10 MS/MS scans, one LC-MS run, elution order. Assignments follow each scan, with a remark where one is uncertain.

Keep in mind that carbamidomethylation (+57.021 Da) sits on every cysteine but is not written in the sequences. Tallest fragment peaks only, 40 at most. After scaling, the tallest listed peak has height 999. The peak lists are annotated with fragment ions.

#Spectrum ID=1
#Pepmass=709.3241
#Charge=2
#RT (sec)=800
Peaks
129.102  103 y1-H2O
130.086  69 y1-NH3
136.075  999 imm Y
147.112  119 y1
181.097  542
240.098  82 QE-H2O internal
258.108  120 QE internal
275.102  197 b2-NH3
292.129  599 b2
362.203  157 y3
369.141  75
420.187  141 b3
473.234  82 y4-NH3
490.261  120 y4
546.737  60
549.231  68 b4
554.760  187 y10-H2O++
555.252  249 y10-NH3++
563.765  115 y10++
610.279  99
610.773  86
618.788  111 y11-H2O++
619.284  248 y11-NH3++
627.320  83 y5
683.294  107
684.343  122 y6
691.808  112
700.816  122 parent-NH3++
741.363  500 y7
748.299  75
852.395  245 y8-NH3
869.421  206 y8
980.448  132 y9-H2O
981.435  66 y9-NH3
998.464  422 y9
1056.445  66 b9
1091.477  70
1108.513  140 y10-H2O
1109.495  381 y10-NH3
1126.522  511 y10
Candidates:
- YQQEQGGHQSQK, very high
Monoisotopic mass: 1416.6382 Da; Precursor error: -3.2 ppm; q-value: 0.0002; Observed mass: 1416.634 Da; Order not shown by the fragments: Y1-Q2, S10-Q11

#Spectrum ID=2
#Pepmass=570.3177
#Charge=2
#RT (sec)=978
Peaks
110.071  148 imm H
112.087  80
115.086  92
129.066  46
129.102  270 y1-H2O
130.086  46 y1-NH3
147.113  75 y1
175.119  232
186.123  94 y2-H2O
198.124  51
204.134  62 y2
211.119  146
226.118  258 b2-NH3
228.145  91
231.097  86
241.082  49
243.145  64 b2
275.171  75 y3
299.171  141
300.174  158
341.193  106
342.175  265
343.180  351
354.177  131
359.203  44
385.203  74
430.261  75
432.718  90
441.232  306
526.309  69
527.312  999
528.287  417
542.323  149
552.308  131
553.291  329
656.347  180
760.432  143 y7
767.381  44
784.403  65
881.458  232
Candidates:
- KNHPQFLAGK, high
Monoisotopic mass: 1138.6247 Da; Precursor error: -3.4 ppm; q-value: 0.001; Observed mass: 1138.621 Da; Order not shown by the fragments: K1-N2, P4-L7

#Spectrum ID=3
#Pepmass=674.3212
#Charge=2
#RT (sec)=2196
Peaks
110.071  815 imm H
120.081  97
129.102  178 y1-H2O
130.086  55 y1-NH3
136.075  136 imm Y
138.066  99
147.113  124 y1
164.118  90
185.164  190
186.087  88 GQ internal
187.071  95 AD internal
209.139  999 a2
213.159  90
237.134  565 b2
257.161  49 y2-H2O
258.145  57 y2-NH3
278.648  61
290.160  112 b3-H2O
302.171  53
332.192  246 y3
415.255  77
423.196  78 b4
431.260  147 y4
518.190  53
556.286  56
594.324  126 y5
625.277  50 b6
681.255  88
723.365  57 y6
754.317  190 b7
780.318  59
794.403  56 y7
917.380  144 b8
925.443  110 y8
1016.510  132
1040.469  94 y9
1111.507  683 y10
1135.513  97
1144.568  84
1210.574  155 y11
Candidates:
- HVADMAEYVGQK, very high
Monoisotopic mass: 1346.6289 Da; Precursor error: -0.8 ppm; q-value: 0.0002; Observed mass: 1346.628 Da; Order not shown by the fragments: G10-Q11

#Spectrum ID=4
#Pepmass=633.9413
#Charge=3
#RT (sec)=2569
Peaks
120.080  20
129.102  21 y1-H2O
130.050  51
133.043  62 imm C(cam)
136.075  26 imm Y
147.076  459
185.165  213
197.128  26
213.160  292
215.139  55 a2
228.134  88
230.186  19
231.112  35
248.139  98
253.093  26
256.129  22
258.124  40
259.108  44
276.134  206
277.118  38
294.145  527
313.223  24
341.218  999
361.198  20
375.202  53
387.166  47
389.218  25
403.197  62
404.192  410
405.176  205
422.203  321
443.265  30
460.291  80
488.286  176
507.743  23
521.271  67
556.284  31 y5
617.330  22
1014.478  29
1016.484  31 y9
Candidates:
- ELCGTCYTDMITHGNK, low
Observed mass: 1898.802 Da

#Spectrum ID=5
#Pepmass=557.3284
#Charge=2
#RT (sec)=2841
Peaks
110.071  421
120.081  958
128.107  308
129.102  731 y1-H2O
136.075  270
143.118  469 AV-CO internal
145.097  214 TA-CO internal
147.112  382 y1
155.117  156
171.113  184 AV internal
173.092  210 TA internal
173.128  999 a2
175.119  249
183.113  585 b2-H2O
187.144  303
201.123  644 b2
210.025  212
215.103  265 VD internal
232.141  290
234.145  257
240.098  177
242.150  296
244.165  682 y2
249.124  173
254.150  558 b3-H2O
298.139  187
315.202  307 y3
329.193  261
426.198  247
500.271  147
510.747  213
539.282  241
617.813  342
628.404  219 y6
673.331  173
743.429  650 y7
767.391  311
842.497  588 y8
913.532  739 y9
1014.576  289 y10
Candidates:
- VTAVDLSLAPK, very high
Monoisotopic mass: 1112.6441 Da; Precursor error: -1.7 ppm; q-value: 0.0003; Observed mass: 1112.642 Da; Order not shown by the fragments: L6-L8

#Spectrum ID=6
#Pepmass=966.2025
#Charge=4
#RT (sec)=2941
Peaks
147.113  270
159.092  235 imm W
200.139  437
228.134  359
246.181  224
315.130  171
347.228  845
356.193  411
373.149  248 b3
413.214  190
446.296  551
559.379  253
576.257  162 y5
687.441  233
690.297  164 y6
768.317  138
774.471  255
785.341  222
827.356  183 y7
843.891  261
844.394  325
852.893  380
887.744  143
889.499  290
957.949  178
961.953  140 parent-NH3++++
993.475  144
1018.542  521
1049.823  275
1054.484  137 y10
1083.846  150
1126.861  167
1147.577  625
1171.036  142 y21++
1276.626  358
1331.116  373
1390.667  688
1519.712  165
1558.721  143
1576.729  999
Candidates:
- WGELETGNTTIAFTPIHQHETDDLTGAVHNPGSCR, low
Observed mass: 3860.781 Da
Probably co-isolated: NLQGENEEEDSGAIVTVK [z=2] - y1 147.113, b2 228.134, y2 246.181, y3 347.228, b3 356.193, b4 413.214, y4 446.296, y5 559.379, y7 687.441, y8 774.471, b7 785.341, y9 889.499, y10 1018.542, y11 1147.577, y12 1276.626, y13 1390.667, y14 1519.712, y15 1576.729

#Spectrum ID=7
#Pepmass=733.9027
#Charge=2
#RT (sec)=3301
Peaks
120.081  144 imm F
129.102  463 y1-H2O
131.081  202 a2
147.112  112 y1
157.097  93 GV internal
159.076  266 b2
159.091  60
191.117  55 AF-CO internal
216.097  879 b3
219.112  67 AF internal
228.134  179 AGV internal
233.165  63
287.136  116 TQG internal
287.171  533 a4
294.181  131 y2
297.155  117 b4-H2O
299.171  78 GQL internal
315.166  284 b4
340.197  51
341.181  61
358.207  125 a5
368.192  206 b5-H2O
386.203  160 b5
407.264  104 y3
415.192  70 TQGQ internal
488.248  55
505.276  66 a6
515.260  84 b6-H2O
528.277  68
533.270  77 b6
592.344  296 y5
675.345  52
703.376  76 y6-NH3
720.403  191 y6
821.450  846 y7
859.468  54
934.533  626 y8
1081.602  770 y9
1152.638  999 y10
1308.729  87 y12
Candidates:
- SAGVAFITQGQLFK, very high
Monoisotopic mass: 1465.7929 Da; Precursor error: -1.4 ppm; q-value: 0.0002; Observed mass: 1465.791 Da; Order not shown by the fragments: S1-A2, G10-Q11

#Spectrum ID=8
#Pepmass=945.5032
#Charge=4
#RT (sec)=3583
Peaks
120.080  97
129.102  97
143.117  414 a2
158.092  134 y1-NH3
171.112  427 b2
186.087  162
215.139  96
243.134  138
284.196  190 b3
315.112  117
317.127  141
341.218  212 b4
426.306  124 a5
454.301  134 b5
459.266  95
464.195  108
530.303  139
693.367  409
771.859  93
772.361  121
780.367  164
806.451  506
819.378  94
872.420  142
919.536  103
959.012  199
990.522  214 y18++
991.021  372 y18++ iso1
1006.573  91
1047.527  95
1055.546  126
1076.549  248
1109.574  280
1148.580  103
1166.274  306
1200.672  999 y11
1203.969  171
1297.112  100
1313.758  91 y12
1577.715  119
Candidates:
- AVLGLVSESETEKITLEPGDM[+15.9949]IHIPAGTPLYIVNR, low
Observed mass: 3777.984 Da

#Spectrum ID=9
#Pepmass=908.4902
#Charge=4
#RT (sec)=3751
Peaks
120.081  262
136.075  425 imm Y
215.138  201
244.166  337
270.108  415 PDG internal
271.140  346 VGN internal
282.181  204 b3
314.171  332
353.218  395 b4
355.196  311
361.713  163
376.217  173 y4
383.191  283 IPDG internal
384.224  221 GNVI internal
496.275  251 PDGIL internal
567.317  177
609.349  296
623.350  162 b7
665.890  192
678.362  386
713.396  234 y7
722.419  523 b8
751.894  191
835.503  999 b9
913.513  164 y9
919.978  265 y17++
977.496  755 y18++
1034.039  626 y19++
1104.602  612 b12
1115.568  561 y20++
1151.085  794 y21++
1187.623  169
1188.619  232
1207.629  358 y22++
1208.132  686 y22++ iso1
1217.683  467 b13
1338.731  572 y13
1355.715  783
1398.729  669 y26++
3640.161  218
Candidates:
- APIAVGNVIPDGILAYLDEENKPQTVSIHSLATGK, high
Monoisotopic mass: 3629.9305 Da; Precursor error: +0.3 ppm; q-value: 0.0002; Observed mass: 3629.932 Da; Order not shown by the fragments: A1-I3, V5-N7, P10-G12, E19-K22, P23-V26, S27-I28, H29-L31, A32-K35

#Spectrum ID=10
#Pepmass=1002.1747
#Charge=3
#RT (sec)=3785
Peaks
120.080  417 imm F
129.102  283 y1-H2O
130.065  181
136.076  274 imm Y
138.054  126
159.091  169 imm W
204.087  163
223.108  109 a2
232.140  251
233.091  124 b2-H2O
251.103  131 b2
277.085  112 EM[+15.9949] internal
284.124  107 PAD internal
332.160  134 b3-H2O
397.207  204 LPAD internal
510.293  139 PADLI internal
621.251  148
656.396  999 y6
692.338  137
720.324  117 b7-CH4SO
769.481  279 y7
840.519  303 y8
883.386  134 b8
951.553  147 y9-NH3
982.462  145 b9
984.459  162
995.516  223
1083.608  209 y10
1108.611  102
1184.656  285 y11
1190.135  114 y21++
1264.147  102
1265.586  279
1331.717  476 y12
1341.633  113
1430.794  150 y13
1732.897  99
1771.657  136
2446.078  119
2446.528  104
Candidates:
- YSVEM[+15.9949]SAVVYKDWVFTDQALPADLIK, high
Monoisotopic mass: 3003.4940 Da; Precursor error: +2.8 ppm; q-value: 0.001; Observed mass: 3003.502 Da; Order not shown by the fragments: Y1-S2, V3-M5, S6-V8, Y10-W13, D17-Q18, P21-K26

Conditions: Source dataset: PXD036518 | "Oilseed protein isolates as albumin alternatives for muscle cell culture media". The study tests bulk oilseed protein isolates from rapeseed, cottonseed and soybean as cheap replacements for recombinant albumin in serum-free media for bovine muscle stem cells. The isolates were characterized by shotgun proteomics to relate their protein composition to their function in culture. Experimental condition: organism: Glycine max; material: soybean protein isolate; extract: alkaline extraction, acid precipitation, soluble at pH 7.2, ultrafiltration 3 kDa. The digest was prepared with trypsin. MS/MS on Orbitrap Exploris 480, fragmentation by HCD.